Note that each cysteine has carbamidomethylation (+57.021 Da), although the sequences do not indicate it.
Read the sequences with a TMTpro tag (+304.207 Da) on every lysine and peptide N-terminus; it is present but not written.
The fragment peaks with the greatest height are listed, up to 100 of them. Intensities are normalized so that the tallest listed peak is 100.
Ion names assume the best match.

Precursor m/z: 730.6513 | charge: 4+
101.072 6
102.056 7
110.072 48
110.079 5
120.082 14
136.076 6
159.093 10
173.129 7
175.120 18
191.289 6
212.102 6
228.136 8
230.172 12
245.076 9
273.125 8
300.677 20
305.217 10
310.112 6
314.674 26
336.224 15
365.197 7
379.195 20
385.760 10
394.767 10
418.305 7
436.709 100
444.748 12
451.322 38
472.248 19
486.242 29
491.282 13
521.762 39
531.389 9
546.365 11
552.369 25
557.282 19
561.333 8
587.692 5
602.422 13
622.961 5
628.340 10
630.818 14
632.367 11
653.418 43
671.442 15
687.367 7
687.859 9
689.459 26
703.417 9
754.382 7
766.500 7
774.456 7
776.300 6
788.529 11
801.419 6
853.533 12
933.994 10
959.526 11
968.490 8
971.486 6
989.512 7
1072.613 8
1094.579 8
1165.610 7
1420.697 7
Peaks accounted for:
mz,ion
451.322,y1
552.369,y2
653.418,y3
766.500,y4
853.533,y5
491.282,b2
628.340,b3
314.674,b3^2
379.195,b4^2
436.709,b5^2
971.486,b6
486.242,b6^2
521.762,b7^2
557.282,b8^2
630.818,b9^2
687.367,b10^2
801.419,b12^2
968.490,b16-18^2
245.076,int. ED
102.056,immonium E
110.072,immonium H
120.082,immonium F
305.217,tag ion
Suggested sequence: EGHEDVAAFLLDHGASLSITTK
Confidence: 99%
Mods: only the fixed ones | Calculated monoisotopic mass: 2918.5635 Da | Precursor error: +4.3 ppm | Backbone bonds with an ion: 15 of 21 | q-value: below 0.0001 | Protein's organism: Mus musculus | Measured neutral mass: 2918.576 Da | Order not shown by the fragments: E1-G2, L11-D12, H13-L17

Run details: Sample source (organism): Mus musculus. Sample conditions: material: medial prefrontal cortex. Digestion of the proteins employed trypsin. Measurements were performed with Orbitrap Fusion Lumos as the instrument.